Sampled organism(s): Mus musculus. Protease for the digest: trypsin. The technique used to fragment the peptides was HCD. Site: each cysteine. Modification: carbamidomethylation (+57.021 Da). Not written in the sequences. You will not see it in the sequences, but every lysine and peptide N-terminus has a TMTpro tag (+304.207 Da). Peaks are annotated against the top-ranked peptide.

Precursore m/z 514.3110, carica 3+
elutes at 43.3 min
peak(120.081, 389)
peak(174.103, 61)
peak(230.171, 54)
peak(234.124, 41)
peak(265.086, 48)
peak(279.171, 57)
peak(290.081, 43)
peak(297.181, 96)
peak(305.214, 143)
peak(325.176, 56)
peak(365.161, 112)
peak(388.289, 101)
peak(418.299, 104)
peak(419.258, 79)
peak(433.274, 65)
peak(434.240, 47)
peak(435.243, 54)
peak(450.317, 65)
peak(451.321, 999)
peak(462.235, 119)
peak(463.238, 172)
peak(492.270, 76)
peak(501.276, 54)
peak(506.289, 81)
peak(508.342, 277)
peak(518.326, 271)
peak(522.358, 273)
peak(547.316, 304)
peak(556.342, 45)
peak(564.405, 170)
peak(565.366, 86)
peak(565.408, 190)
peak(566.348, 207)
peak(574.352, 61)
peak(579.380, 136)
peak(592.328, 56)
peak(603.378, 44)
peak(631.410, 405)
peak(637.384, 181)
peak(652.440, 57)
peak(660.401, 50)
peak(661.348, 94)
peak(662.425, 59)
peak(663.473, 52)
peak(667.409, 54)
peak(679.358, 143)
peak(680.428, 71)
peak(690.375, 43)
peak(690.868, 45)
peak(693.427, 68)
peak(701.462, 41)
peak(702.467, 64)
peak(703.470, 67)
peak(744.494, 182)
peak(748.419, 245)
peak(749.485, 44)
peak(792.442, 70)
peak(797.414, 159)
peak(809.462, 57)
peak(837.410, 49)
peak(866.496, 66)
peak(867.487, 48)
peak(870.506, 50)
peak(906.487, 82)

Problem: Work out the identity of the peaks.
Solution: y1 = 451.321, y2 = 522.358, y3 = 579.380, y4 = 680.428, b1 = 418.299, b4 = 748.419, tag ion = 305.214

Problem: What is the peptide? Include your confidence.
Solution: {"INTDITGAK": "secure"}

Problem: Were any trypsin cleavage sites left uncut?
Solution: No missed sites.